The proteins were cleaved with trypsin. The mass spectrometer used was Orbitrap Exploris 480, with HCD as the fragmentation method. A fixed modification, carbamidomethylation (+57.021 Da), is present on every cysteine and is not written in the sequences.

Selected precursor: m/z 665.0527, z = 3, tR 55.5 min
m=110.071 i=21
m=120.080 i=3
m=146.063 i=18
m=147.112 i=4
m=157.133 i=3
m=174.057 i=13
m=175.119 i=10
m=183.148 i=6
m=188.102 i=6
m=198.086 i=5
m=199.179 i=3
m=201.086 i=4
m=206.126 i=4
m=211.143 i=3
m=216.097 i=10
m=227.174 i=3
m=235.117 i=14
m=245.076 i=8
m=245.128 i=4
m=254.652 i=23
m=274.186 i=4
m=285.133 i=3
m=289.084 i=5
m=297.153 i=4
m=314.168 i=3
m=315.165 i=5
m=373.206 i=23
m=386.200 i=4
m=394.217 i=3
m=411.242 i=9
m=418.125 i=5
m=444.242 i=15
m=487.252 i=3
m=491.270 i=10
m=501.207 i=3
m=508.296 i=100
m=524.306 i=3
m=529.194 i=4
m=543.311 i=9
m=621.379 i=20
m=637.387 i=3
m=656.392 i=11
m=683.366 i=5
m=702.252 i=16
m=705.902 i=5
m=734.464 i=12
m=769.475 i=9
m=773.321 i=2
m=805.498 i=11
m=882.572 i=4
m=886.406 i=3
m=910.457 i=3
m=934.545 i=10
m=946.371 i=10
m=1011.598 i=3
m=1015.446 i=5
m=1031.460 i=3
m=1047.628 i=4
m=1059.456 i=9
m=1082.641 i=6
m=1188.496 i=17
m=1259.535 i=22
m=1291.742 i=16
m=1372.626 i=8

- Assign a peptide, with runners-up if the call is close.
  1) NTVALTTPIAELLIVAPEK - 0.99

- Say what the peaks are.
  147.112 y1, 373.206 y3, 444.242 y4, 543.311 y5, 656.392 y6, 769.475 y7, 1011.598 y9, 1082.641 y10, 216.097 b2, 315.165 b3, 386.200 b4, 198.086 b2-H2O, 297.153 b3-H2O, 683.366 b7-H2O, 188.102 a2, 314.168 IAE internal, 524.306 PIAEL internal, 637.387 PIAELL internal

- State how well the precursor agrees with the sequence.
  The calculated m/z is 665.0575, so the error is -7.2 ppm.